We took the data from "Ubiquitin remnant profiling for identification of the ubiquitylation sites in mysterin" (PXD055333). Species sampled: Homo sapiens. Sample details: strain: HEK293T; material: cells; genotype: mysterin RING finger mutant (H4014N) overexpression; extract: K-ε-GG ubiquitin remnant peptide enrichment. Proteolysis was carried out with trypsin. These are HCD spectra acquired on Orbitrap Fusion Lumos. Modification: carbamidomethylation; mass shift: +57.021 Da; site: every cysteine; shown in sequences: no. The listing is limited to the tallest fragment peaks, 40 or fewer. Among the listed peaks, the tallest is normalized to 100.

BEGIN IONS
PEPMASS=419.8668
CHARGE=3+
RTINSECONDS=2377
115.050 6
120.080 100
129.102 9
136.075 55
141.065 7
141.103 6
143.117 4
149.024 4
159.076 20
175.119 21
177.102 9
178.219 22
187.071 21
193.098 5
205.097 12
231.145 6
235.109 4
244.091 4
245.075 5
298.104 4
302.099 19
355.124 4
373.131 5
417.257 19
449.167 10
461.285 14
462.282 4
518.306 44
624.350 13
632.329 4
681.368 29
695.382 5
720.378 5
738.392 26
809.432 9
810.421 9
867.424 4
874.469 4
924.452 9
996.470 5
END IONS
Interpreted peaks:
120.080  imm(F)
136.075  imm(Y)
159.076  GE-CO internal
175.119  y1
177.102  a2
187.071  GE internal
205.097  b2
244.091  DAG internal
245.075  ED internal
302.099  GED internal
417.257  y2
449.167  b4
518.306  y3
681.368  y4
720.378  y5-H2O
738.392  y5
809.432  y6
924.452  y7
Hits:
* FGEDAGYTK(+114.04)R (99%)
Mods: a diglycine remnant of ubiquitin on K9 | Elemental formula: C54H80N16O19 | Theoretical neutral mass: 1256.5786 Da | Error: +0.0 ppm | Share of listed intensity explained: 74% | Backbone bonds with an ion: 8 of 9 | From protein: Ubiquitin thioesterase OTU1 (YOD1, Q5VVQ6) | Taxon: Homo sapiens | Stretches of unproven order: F1-G2